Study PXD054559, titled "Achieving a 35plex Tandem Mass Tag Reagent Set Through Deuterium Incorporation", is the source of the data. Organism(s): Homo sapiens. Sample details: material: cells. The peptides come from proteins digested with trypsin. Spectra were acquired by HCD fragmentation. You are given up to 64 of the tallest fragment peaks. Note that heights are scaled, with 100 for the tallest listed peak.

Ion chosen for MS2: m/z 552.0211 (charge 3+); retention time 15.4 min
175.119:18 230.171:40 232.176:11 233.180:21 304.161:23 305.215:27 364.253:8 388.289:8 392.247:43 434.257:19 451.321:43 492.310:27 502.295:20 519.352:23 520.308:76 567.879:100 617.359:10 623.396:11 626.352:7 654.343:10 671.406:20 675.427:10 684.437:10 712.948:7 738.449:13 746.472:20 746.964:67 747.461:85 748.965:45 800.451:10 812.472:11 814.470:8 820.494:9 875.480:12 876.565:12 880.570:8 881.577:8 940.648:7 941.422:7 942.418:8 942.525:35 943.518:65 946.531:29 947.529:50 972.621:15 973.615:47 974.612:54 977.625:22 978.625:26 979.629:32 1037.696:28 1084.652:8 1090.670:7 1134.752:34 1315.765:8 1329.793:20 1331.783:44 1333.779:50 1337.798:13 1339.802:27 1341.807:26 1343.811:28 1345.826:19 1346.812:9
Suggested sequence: [TMTpro]-SQPPGK[TMTpro]K[TMTpro]
Est. probability: 0.99
Mods: a TMTpro tag on the N-terminus, a TMTpro tag on K6 and a TMTpro tag on K7
Formula: C56[13C]21H131N13[15N]6O19
Calculated mass: 1653.0395 Da
Precursor mass error: +1.2 ppm
Backbone bonds with an ion: 5 of 6
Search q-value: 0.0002
From protein: BUD13 homolog (BUD13, Q9BRD0)
Residues the ladder does not order: G5-K6
What each peak is:
451.321  y1
940.648  y3
1037.696  y4
519.352  y4^2+
1134.752  y5
567.879  y5^2+
392.247  b1
520.308  b2
617.359  b3
623.396  y6-17^2+
502.295  b2-18
364.253  a1
492.310  a2
684.437  int PPGK[TMTpro]
305.215  whole tag